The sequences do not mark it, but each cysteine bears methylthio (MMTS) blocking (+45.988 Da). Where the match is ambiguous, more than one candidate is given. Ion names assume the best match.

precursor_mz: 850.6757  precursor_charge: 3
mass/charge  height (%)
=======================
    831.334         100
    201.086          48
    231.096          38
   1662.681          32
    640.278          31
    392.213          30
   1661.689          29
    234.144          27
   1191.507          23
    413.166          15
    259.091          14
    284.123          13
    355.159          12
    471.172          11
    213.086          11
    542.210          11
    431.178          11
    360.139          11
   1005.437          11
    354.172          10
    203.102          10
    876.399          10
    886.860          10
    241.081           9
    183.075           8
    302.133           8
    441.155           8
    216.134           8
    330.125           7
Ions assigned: 183.075 -> b2-H2O | 201.086 -> b2 | 203.102 -> int. ET-CO | 213.086 -> int. ET-H2O | 216.134 -> y2-H2O | 231.096 -> int. ET | 234.144 -> y2 | 241.081 -> int. EE-H2O | 259.091 -> int. EE | 284.123 -> b3-H2O | 302.133 -> b3 | 360.139 -> int. ETE | 392.213 -> y4 | 413.166 -> b4-H2O | 431.178 -> b4 | 471.172 -> int. PEED | 542.210 -> b5-H2O | 640.278 -> y6 | 831.334 -> y15 2+ | 876.399 -> y8 | 886.860 -> y16-H2O 2+ | 1005.437 -> y9 | 1191.507 -> y11 | 1661.689 -> y15 | 1662.681 -> y15 M+1
Possible peptides:
* AETEEAEEPEEDGEEHVCVSASK (prob. 90%)
Formula: C101H156N26O47S2 | Mass error: -0.2 ppm | Protein match: Microtubule-associated protein 1B (MAP1B, P46821) | Location: 946-968 | Neutral mass: 2549.005 Da | Order taken from the database: A1-E2, E5-E8, P9-D12, G13-E14, H16-V17, C18-V19, S20-A21, S22-K23

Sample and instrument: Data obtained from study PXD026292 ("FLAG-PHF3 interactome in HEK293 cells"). The sample analysed here came from Homo sapiens. Sample conditions: strain: HEK293T; material: cells (anti-FLAG immunoprecipitate); treatment: empty vector control; time: 48 h after transfection; extract: glycine eluate, trypsin digest. The proteins were cleaved with trypsin. Data were collected with HCD fragmentation on Q Exactive.